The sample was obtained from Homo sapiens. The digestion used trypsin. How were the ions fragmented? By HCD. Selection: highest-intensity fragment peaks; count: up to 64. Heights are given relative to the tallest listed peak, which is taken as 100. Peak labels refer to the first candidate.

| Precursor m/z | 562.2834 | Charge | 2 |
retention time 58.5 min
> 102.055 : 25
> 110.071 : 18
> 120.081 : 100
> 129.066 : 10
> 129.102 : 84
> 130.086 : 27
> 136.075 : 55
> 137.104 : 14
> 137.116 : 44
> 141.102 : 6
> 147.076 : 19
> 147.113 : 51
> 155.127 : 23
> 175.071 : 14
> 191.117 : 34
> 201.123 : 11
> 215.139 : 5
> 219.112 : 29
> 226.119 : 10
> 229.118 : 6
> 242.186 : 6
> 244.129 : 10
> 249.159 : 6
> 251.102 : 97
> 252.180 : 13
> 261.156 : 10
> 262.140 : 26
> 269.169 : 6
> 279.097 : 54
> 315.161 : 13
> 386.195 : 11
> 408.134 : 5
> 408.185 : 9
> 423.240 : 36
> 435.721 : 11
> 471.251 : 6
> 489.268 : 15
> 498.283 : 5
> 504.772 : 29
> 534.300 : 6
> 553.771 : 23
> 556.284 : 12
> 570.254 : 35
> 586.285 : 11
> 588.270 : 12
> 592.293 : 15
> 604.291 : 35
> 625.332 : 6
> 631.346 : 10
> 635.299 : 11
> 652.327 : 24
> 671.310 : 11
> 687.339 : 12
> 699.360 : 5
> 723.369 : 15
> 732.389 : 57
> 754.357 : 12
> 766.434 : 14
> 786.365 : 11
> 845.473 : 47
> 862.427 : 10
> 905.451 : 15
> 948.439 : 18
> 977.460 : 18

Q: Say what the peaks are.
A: 129.102 = y1-H2O, 130.086 = y1-NH3, 136.075 = immonium Y, 147.113 = y1, 201.123 = LD-CO internal, 229.118 = LD internal, 242.186 = LK internal, 244.129 = y2-H2O, 251.102 = a2, 262.140 = y2, 279.097 = b2, 423.240 = y7(2+), 471.251 = y4-H2O, 489.268 = y4, 504.772 = y8(2+), 553.771 = precursor-NH3(2+), 586.285 = y5-H2O, 604.291 = y5, 635.299 = b5, 732.389 = y6, 845.473 = y7, 862.427 = b7, 977.460 = b8

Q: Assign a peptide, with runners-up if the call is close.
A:
  DYLKDNLDK | 0.99

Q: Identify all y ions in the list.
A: y1, y2, y4, y5, y6, y7 and y8.

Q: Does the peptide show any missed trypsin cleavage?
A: The enzyme failed to cut after K4, giving a count of 1.